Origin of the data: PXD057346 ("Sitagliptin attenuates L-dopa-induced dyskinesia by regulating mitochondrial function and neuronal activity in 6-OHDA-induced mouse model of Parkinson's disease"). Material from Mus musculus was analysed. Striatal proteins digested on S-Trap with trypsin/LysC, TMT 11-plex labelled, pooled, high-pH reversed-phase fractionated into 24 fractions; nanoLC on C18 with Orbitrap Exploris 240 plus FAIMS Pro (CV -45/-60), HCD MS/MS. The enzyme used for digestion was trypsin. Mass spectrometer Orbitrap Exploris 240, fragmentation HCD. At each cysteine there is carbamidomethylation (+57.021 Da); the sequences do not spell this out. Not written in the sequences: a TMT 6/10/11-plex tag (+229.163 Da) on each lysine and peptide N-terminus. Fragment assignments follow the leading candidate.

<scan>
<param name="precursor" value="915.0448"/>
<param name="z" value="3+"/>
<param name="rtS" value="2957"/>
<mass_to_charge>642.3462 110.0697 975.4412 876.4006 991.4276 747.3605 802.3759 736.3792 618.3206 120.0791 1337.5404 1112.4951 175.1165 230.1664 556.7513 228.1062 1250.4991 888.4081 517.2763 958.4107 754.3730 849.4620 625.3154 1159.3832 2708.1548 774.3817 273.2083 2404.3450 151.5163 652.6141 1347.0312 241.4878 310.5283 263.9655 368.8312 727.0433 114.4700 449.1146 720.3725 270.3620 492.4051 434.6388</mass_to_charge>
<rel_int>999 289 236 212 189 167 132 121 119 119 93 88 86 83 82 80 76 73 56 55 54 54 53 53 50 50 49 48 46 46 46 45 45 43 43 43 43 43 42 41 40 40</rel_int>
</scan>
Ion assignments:
175.1165: y1 +R
642.3462: y5
888.4081: y7 +MD
975.4412: y8 +S
1112.4951: y9 +H
556.7513: y9 2+
517.2763: b3 +ASE
618.3206: b4 +T
747.3605: b5 +E
876.4006: b6 +E
991.4276: b7 +N[+0.9840]
1250.4991: b10 +GSD
1337.5404: b11 +S
625.3154: y5-NH3
958.4107: y8-NH3
273.2083: a1
110.0697: immonium H
120.0791: immonium F
230.1664: tag ion
Rank 1: ASETEEN[+0.9840]GSDSFM[+15.9949]HSMDPQLER
Assignment confidence: 0.99
Chemical formula: C108[13C]4H172N29[15N]O46S2
Precursor mass error: -16.8 ppm
Share of listed intensity explained: 71%
Backbone bonds with an ion: 12 of 21
Protein match: Dynamin-1 (Dnm1, P39053)
Taxon: Mus musculus
Precursor neutral mass: 2742.113 Da
Order not shown by the fragments: A1-E3, G8-D10, F12-M13, M16-D17, P18-E21